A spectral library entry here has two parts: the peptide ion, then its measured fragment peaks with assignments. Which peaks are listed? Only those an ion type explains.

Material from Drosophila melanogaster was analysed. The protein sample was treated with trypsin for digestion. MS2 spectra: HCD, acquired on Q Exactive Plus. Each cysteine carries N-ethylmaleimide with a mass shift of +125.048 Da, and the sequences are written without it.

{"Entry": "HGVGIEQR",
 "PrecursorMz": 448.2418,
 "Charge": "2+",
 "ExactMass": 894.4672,
 "mz_array": [72.082,84.045,86.097,101.072,102.056,110.072,175.119,195.088,276.146,294.157,303.178,439.238,602.326,701.395,758.417],
 "intensity_array": [14,11,64,8,7,100,15,37,8,12,17,11,19,17,33],
 "assignment": ["imm(V)","imm(E-H2O)","imm(L/I)","imm(Q)","imm(E)","imm(H)","y1","b2","b3-H2O","b3","y2","prec-H2O++","y5","y6","y7"]}
P(correct): 99%

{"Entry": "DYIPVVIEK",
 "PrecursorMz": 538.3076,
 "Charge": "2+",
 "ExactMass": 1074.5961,
 "mz_array": [84.045,84.082,86.097,88.040,102.055,129.103,130.087,136.076,147.113,169.134,183.149,185.165,197.129,211.144,213.160,225.124,243.134,251.103,258.145,276.156,279.098,296.197,342.718,389.240,392.182,399.261,409.281,488.308,587.377,684.430,797.513],
 "intensity_array": [3,4,100,3,4,7,2,15,7,4,4,2,8,3,3,3,3,82,2,4,83,17,18,10,6,4,9,8,3,94,12],
 "assignment": ["imm(E-H2O)","imm(K-NH3)","imm(L/I)","a1","imm(E)","y1-H2O","y1-NH3","imm(Y)","y1","PV-CO internal","IP-CO internal","VI-CO internal","PV internal","IP internal","VI internal","IE-H2O internal","IE internal","a2","y2-H2O","y2","b2","PVV internal","y6++","y3","b3","y7++","IPVV internal","y4","y5","y6","y7"]}
P(correct): 99%